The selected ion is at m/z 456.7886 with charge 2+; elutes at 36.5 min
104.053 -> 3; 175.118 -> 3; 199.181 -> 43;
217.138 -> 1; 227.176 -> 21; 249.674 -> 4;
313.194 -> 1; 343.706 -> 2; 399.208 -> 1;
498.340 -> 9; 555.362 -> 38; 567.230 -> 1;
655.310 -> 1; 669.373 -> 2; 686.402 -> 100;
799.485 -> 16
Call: LLMGPLIR
Probability correct: 99%
Mods: none
Elemental formula: C42H77N11O9S
Precursor mass error: +0.0 ppm
Bonds covered: 5 of 7
From protein: Riboflavin biosynthesis protein (ribF, A0A0D8FWS2)
Protein positions: 70-77
Neutral mass: 911.563 Da
Order not fixed by the main ion series: P5-I7
Assigned peaks:
104.053	imm. M
175.118	y(1)
199.181	a(2)
227.176	b(2)
249.674	y(4)^2
343.706	y(6)^2
399.208	internal LMGP
498.340	y(4)
555.362	y(5)
669.373	y(6)-NH3
686.402	y(6)
799.485	y(7)

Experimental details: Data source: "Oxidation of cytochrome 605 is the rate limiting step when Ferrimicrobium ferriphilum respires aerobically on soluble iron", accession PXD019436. Species of origin: Ferrimicrobium acidiphilum DSM 19497. Sample conditions: strain: DSM 19497; material: cells. The protease here was trypsin. Mass spectrometer: Orbitrap Fusion. Fragmentation method: HCD.